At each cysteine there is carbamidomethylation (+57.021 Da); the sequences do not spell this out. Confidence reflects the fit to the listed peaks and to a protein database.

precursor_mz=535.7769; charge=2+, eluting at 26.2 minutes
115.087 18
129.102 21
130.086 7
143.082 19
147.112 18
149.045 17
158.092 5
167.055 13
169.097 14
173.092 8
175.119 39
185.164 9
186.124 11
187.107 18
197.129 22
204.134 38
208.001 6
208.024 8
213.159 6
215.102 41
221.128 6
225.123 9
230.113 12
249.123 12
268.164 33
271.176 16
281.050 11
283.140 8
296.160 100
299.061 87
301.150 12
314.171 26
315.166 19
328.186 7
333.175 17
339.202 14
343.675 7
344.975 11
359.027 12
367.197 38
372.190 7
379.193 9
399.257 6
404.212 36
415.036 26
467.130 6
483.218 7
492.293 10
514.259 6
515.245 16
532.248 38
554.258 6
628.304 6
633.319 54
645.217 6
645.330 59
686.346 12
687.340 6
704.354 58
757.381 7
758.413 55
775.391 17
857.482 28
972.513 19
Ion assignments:
147.11  y1
204.13  y2
333.18  y3
404.21  y4
633.32  y6
704.35  y7
775.39  y8
225.12  b2
296.16  b3
367.20  b4
129.10  y1-H2O
130.09  y1-NH3
186.12  y2-H2O
187.11  y2-NH3
315.17  y3-H2O
514.26  y5-H2O
515.25  y5-NH3
686.35  y7-H2O
343.68  y7-H2O^2+
757.38  y8-H2O
379.19  y8-H2O^2+
197.13  a2
268.16  a3
339.20  a4
115.09  int AA-CO
143.08  int AA
173.09  int AT
230.11  int TQ
283.14  int ATQ-H2O
301.15  int ATQ
Rank 1: [-17.0265]-QLAAATQAEGK 0.99
Chemical formula: C45H75N13O17
Mass error: -1.1 ppm
Matched intensity: 51%
Residues whose order the peaks leave open: Q1-L2, T6-Q7

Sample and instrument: Protein digestion was performed with trypsin. Fragmentation by HCD; spectra measured on Q Exactive.